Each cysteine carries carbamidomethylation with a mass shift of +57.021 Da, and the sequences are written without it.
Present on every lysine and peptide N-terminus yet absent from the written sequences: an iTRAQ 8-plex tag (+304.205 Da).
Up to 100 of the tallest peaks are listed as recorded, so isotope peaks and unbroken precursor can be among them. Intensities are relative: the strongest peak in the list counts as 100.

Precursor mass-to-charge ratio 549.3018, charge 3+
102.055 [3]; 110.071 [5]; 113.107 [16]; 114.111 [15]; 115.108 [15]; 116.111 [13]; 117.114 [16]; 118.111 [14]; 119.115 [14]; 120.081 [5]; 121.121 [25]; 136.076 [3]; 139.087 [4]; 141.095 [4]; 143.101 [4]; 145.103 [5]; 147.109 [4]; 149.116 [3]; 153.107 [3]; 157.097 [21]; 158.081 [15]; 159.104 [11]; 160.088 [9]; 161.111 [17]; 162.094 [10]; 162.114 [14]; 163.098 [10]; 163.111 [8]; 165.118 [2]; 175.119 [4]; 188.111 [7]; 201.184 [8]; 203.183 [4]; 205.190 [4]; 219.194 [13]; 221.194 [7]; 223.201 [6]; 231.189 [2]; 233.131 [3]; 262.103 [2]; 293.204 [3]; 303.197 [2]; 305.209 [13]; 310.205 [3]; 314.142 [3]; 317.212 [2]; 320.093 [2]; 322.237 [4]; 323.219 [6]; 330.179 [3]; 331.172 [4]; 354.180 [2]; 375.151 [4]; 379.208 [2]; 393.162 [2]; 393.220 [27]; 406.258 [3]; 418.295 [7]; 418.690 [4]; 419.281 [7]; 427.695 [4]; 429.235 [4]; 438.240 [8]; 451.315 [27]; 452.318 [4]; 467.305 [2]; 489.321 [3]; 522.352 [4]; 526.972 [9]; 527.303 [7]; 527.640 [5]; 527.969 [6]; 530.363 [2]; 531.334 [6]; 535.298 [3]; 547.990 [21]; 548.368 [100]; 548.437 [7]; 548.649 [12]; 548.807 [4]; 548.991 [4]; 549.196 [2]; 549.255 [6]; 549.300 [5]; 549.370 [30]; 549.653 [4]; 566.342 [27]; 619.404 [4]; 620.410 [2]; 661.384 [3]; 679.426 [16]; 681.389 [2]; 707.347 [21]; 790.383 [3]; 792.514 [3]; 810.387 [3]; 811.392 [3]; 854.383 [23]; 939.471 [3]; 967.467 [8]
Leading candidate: TQ[+0.9840]GDM[+15.9949]ILDK
Chance of being right: 99%
Backbone bonds with an ion: 7 of 8; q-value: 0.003; Taxon: Phaeodactylum tricornutum; Order not shown by the fragments: G3-D4
Annotation:
566.342 y2
451.315 y1
121.121 reporter
854.383 b5
707.347 b4
113.107 reporter
679.426 y3
117.114 reporter
115.108 reporter
114.111 reporter
118.111 reporter
119.115 reporter
305.209 cleaved tag
116.111 reporter
967.467 b6
527.969 prec-CH4SO 3+
549.300 prec 3+
452.318 y1 13C
790.383 b5-CH4SO
792.514 y4
406.258 b1
535.298 b2
939.471 a6

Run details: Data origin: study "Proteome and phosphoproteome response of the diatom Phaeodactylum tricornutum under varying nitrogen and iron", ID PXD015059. Material from Phaeodactylum tricornutum was analysed. Conditions of this sample: material: cells. Protease for the digest: trypsin. The data come from LTQ Orbitrap Velos.